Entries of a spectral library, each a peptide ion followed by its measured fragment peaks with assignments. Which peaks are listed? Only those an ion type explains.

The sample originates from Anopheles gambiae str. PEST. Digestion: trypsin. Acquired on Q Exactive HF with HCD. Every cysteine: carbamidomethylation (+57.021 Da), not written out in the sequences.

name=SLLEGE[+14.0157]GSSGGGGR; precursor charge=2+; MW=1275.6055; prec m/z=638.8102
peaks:
#1 201.123;999 <b2>
#2 173.129;962 <a2>
#3 834.373;825 <y10>
#4 634.292;691 <y8>
#5 963.405;511 <y11>
#6 243.135;163 <internal-LE>
#7 777.347;160 <y9>
#8 1076.508;133 <y12>
#9 403.205;125 <y5>
#10 314.210;117 <b3>
#11 215.140;94 <internal-LE-CO>
#12 577.261;92 <y7>
#13 490.237;81 <y6>
#14 356.219;63 <internal-LLE>
//
Match probability: 90%